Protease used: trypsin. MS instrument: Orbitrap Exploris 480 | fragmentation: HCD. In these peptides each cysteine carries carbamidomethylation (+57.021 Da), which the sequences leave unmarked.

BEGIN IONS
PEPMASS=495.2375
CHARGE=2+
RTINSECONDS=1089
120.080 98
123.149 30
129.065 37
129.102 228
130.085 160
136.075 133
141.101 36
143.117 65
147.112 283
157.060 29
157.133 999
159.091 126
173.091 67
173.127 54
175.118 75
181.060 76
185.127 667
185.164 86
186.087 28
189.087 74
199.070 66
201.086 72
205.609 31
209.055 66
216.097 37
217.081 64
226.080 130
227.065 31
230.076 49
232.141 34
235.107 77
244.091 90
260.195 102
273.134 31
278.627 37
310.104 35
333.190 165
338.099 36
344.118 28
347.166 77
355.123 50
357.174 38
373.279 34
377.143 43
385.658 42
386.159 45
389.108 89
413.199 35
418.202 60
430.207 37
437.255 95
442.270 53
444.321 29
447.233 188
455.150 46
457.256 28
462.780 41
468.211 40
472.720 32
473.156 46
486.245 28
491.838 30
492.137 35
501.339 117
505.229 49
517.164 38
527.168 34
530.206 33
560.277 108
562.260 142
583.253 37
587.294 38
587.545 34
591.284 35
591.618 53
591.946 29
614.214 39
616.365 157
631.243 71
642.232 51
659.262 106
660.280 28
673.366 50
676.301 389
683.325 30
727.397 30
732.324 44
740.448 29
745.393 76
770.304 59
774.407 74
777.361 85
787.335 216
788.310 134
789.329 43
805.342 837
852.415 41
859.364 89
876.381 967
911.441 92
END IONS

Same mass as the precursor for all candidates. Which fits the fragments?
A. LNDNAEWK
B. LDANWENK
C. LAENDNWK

LAENDNWK, labeled C. Count of matched b and y ions: 3 for A, 2 for B and 8 for C.

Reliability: 0.99
Fragment annotation:
- y1-H2O, 129.102
- y1-NH3, 130.085
- y1, 147.112
- a2, 157.133
- Imm-W, 159.091
- internal AE-CO, 173.091
- b2, 185.127
- internal AE, 201.086
- internal EN-CO, 216.097
- internal EN-H2O, 226.080
- internal ND, 230.076
- internal EN, 244.091
- y2, 333.190
- internal NDN, 344.118
- y3-NH3, 430.207
- y3, 447.233
- internal ENDN, 473.156
- y4, 562.260
- y5, 676.301
- y6-H2O, 787.335
- y6-NH3, 788.310
- y6, 805.342
- y7, 876.381